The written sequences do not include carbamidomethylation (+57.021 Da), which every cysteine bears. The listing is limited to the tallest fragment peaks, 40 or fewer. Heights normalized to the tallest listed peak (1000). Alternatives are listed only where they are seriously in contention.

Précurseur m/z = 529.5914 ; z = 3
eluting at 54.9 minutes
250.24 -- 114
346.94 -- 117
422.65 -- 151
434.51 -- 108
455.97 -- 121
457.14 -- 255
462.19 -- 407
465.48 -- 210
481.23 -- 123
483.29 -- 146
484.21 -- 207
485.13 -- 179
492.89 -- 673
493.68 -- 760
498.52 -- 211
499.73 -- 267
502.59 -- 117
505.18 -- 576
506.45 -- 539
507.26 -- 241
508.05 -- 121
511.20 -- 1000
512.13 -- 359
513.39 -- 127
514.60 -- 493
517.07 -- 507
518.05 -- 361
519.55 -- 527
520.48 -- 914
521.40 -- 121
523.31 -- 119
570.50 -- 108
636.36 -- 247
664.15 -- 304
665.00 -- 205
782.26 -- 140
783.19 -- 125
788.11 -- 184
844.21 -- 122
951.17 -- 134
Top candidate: CVNHYGGYLCLPK[Label:13C(6)] (99%)
Monoisotopic mass: 1585.7477 Da; Mass error: +2.9 ppm; Backbone bonds with an ion: 7 of 12; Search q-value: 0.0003; Organism: Mus musculus
Annotated peaks:
m/z 250.24: y2
m/z 523.31: y4
m/z 636.36: y5
m/z 457.14: y8²⁺
m/z 664.15: y11²⁺
m/z 511.20: b4
m/z 788.11: b7
m/z 951.17: b8
m/z 505.18: y4-H2O
m/z 512.13: b4 isotope

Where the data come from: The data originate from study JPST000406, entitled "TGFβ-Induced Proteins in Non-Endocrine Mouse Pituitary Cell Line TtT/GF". The sample was taken from Mus musculus. The study asks which proteins are induced by TGFβ in the mouse pituitary cell line TtT/GF, which has folliculostellate and pericyte-like properties. SILAC was used: vehicle-treated cells in light medium were mixed with heavy-labelled cells treated with TGFβ or with the TGFβ receptor I inhibitor SB431542, in three experiments, with fractionated samples measured twice. The sample: strain: TtT/GF; material: cultured cells; silac mix: vehicle (light) and SB431542 TGFβ receptor I inhibitor (heavy); fraction: fraction 20. Protease used: trypsin. The instrument in this experiment was LTQ Orbitrap. Fragment m/z values are accurate only to about 0.5.